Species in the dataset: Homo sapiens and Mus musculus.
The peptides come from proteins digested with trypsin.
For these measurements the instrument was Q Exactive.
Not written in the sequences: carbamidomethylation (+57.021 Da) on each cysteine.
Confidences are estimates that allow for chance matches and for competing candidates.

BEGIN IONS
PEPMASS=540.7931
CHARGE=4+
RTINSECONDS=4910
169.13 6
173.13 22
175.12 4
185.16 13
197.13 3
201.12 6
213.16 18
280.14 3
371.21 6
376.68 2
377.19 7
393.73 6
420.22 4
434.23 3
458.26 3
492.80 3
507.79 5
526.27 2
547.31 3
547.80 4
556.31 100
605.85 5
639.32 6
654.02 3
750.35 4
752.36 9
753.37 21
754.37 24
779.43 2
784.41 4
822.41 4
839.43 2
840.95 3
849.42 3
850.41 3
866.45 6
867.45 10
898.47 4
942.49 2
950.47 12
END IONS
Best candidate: SIAAHLDNQVPVESPRAISR
Probability correct: 0.99
Elemental formula: C92H154N30O30 | Error: -0.7 ppm | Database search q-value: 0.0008 | Protein: Small ribosomal subunit protein mS29 (DAP3, P51398) | Protein's organism: Homo sapiens | Measured neutral mass: 2159.143 Da | Specificity: one end was not made by the enzyme | Order not fixed by the main ion series: S1-I2, A3-H5, D7-N8, S14-S19
Interpreted peaks:
  175.12 y1
  393.73 y7(2+)
  458.26 y8(2+)
  507.79 y9(2+)
  556.31 y10(2+)
  371.21 y10(3+)
  605.85 y11(2+)
  784.41 y14(2+)
  840.95 y15(2+)
  654.02 y18(3+)
  201.12 b2
  822.41 b8
  950.47 b9
  898.47 y8-NH3
  547.31 y10-H2O(2+)
  547.80 y10-NH3(2+)
  173.13 a2
  169.13 VP-CO internal
  197.13 VP internal
  280.14 AAH internal